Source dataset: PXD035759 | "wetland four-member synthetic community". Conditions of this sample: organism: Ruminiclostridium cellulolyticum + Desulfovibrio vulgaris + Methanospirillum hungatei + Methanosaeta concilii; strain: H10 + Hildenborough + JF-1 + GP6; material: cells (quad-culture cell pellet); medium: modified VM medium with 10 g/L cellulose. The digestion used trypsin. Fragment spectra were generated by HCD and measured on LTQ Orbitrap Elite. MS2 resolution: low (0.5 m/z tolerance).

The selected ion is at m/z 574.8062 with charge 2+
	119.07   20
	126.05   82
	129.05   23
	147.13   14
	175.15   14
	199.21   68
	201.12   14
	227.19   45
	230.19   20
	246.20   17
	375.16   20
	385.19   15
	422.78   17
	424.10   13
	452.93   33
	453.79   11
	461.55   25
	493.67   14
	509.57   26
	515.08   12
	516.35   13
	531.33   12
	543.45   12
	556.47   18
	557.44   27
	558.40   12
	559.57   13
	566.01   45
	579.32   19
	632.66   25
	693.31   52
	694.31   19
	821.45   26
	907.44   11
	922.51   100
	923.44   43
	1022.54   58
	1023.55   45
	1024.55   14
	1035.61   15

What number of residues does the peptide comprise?
10 amino acid residues.

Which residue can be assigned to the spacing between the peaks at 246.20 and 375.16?
Gap 128.96: glutamate (E), residue mass 129.04.

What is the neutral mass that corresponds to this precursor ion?
1147.598 Da, the result of (m/z minus 1.00728) times 2.

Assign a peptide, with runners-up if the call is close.
ILTQNGFEAR
Confidence in the match: 0.99

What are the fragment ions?
y1 = 175.15, a2 = 199.21, b2 = 227.19, y2 = 246.20, y3 = 375.16, y8-H2O++ = 452.93, p-H2O++ = 566.01, y5 = 579.32, y6 = 693.31, y6 isotope = 694.31, y7 = 821.45, y8 = 922.51, y8 isotope = 923.44, y9 = 1035.61

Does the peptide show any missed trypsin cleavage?
No missed cleavages.